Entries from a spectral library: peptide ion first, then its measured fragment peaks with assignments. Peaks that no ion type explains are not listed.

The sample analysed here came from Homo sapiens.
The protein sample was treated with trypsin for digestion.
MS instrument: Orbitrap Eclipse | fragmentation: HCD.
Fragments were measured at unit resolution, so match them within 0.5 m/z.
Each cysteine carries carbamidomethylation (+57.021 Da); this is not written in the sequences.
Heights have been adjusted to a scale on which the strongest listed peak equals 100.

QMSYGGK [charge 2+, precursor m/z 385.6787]
```text
101.00|37 = a1
103.98|37 = M immonium
129.12|100 = y1-H2O
136.04|82 = Y immonium
147.10|61 = y1
232.07|20 = a2
242.99|27 = b2-NH3 or y3-H2O
244.14|36 = y3-NH3
261.13|70 = y3
424.20|28 = y4
511.32|64 = y5
512.23|21 = y5 13C
606.28|17 = b6-H2O
```
Conf.: 99%